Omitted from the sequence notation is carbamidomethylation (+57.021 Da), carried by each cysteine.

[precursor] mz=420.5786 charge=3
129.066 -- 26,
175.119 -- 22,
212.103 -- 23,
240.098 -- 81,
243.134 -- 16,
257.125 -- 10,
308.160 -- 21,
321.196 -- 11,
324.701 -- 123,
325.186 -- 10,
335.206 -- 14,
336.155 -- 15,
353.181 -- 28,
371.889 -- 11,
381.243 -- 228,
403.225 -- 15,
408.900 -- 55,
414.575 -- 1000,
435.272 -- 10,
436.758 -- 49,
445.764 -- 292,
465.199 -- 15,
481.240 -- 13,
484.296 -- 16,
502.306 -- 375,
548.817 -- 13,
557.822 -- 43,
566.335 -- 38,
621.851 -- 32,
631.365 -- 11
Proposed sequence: QQLELGRFLR
Confidence: 99%
Modifications: none
Calculated monoisotopic mass: 1258.7146 Da
Share of listed intensity explained: 90%
Bond coverage: 7 of 9
Precursor neutral mass: 1258.714 Da
Residues the ladder does not order: G6-R7, F8-L9
Fragment matches:
y1+: 175.119
y3+: 435.272
y5++: 324.701
y6++: 381.243
y7++: 445.764
y8++: 502.306
y8+++: 335.206
y9++: 566.335
b2+: 257.125
y5-NH3+: 631.365
y7-H2O++: 436.758
y9-NH3++: 557.822
b2-NH3+: 240.098
b3-NH3+: 353.181
b4-H2O+: 481.240
parent-H2O+++: 414.575
internal LE: 243.134

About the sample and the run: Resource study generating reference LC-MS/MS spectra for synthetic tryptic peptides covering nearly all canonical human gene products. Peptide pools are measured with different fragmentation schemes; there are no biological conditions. Recorded for this sample: run type: standard. Precursors were fragmented using HCD. Source: synthetic peptides.